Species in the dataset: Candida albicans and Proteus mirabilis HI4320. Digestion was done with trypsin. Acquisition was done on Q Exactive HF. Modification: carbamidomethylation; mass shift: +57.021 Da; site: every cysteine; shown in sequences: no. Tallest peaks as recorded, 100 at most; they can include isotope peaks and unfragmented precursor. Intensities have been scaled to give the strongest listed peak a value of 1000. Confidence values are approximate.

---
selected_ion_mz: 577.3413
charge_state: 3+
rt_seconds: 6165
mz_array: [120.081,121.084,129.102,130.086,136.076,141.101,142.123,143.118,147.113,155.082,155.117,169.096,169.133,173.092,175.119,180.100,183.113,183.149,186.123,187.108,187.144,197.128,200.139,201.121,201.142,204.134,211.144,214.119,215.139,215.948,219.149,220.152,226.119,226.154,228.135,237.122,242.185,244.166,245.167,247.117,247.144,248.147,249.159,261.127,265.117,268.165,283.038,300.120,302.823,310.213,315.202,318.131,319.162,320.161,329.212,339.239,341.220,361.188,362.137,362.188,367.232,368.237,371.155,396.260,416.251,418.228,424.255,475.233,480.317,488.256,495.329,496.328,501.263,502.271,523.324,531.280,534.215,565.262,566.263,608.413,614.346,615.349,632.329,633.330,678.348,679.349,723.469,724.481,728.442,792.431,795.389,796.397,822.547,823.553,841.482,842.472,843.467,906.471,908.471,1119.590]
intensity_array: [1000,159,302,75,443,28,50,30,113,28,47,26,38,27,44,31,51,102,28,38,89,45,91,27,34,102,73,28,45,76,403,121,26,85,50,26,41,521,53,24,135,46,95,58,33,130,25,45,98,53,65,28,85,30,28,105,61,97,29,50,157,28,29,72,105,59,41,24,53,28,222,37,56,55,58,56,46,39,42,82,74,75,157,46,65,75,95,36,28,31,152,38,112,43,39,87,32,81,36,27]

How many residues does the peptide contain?
Residues: 16.

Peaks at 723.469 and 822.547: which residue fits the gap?
A residue mass of 99.068, that of valine (V), matches the observed gap of 99.078.

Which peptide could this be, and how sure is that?
1. LTIKPLGVIYTDTAPK	99%

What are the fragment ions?
147.11: y1 +K | 244.17: y2 +P | 315.20: y3 +A | 416.25: y4 +T | 531.28: y5 +D | 632.33: y6 +T | 795.39: y7 +Y | 908.47: y8 +I | 215.14: b2 +LT | 723.47: b7 | 822.55: b8 +V | 129.10: y1-H2O | 130.09: y1-NH3 | 226.15: y2-H2O | 197.13: b2-H2O | 310.21: b3-H2O | 187.14: a2 | 268.17: int PLG | 300.12: int TDT-H2O | 318.13: int TDT | 339.24: int IKP | 367.23: int PLGV | 396.26: int KPLG | 480.32: int PLGVI | 136.08: immonium Y | 245.17: y2 iso1 | 368.24: int PLGV iso1 | 633.33: y6 iso1 | 796.40: y7 iso1 | 823.55: b8 iso1
Looks chimeric with: FVNILM(ox)VDGK [z=2] - 204.13: y2 | 247.14: b2 | 319.16: y3 | 361.19: b3 | 418.23: y4 | 565.26: y5 | 678.35: y6